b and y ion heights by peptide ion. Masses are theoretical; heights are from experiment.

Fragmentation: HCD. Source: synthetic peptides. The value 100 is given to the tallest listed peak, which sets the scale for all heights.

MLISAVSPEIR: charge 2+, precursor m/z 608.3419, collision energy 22
175.12 3 y1
245.13 82 b2
288.20 5 y2
358.22 30 b3
417.25 1 y3
445.25 12 b4
486.28 30 y9²⁺
514.30 25 y4
516.29 17 b5
542.82 3 y10²⁺
601.33 65 y5
615.35 15 b6
700.40 61 y6
702.39 7 b7
771.44 31 y7
799.44 1 b8
858.47 100 y8
928.48 1 b9
971.55 47 y9
1084.64 3 y10

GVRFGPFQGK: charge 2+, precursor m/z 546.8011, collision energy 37
147.11 56 y1
157.10 11 b2
204.13 95 y2
259.15 6 b5²⁺
307.67 42 b6²⁺
313.20 39 b3
332.19 14 y3
381.21 9 b7²⁺
445.24 3 b8²⁺
460.27 12 b4
468.76 2 y8²⁺
473.75 3 b9²⁺
479.26 5 y4
517.29 68 b5
518.29 15 y9²⁺
576.31 7 y5
614.34 11 b6
633.34 9 y6
761.41 100 b7
780.40 10 y7
889.47 46 b8
936.51 4 y8
946.49 19 b9

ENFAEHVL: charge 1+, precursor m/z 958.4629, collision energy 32
244.09 17 b2
368.23 50 y3
391.16 15 b3
462.20 13 b4
497.27 9 y4
591.24 18 b5
715.38 9 y6
728.30 100 b6
827.37 42 b7

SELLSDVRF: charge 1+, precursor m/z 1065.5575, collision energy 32
217.08 9 b2
322.19 7 y2
330.17 22 b3
421.26 100 y3
443.25 6 b4
536.28 4 y4
645.31 3 b6
744.38 2 b7
849.48 16 y7
900.48 12 b8

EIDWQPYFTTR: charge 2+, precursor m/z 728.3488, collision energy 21
243.13 6 b2
276.17 2 y2
358.16 9 b3
377.21 7 y3
456.73 2 y7²⁺
524.28 5 y4
544.24 8 b4
549.77 3 y8²⁺
607.29 4 y9²⁺
672.30 18 b5
687.35 2 y5
784.40 100 y6
912.46 25 y7
1079.48 2 b8
1098.54 7 y8
1213.56 16 y9

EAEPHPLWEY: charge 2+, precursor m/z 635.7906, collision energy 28
182.08 100 y1
201.09 16 b2
311.12 10 y2
330.13 6 b3
480.73 2 b8²⁺
497.20 7 y3
545.25 4 b9²⁺
564.24 12 b5
661.29 2 b6
707.34 16 y5
774.38 17 b7
844.40 5 y6
941.45 28 y7
960.46 37 b8
1070.49 10 y8
1089.50 54 b9
1141.53 4 y9

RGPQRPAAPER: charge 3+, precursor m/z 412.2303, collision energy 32
175.12 80 y1
214.13 20 b2
298.17 60 b5²⁺
320.67 20 y6²⁺
382.22 13 b7²⁺
401.21 40 y3
417.74 67 b8²⁺
439.24 33 b4
472.25 27 y4
511.28 27 y9²⁺
530.79 67 b10²⁺
539.79 87 y10²⁺
543.29 27 y5
640.34 100 y6

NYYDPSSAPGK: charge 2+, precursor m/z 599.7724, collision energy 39
147.11 8 y1
204.13 13 y2
278.11 10 b2
301.19 100 y3
322.17 4 y7²⁺
372.22 12 y4
441.18 7 b3
459.26 6 y5
546.29 5 y6
643.34 44 y7
758.37 9 y8
921.43 8 y9

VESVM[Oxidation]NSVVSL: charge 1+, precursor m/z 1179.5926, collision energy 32
219.13 11 y2
229.12 64 b2
316.15 84 b3
318.20 10 y3
415.22 63 b4
562.25 74 b5
676.30 47 b6
763.33 100 b7
862.40 32 b8
961.47 7 b9

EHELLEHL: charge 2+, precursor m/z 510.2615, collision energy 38
132.10 59 y1
267.11 100 b2
269.16 84 y2
396.15 34 b3
398.20 12 y3
511.29 16 y4
622.32 35 b5
753.41 11 y6

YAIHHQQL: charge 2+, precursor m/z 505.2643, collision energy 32
132.10 17 y1
235.11 100 b2
243.13 48 b4²⁺
331.67 11 y5²⁺
375.69 40 b6²⁺
388.21 56 y6²⁺
439.72 64 b7²⁺
485.25 31 b4
525.28 66 y4
622.31 51 b5
662.34 62 y5
750.37 41 b6
775.42 52 y6
846.46 42 y7

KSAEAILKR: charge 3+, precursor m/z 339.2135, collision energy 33
175.12 74 y1
208.65 4 y3²⁺
216.13 2 b2
265.19 4 y4²⁺
287.17 3 b3
300.71 6 y5²⁺
303.21 44 y2
357.21 1 b7²⁺
365.23 4 y6²⁺
400.75 4 y7²⁺
416.21 5 b4
416.30 100 y3
444.27 5 y8²⁺
487.25 12 b5
529.38 35 y4
600.42 46 y5
729.46 28 y6
800.50 2 y7

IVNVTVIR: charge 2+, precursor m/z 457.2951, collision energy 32
175.12 9 y1
213.16 17 b2
288.20 3 y2
327.20 9 b3
387.27 5 y3
488.32 26 y4
587.39 15 y5
701.43 100 y6
800.50 18 y7

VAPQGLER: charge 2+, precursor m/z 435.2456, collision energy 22
171.11 7 b2
350.19 100 y6²⁺
385.71 4 y7²⁺
474.27 3 y4
602.33 2 y5
699.38 17 y6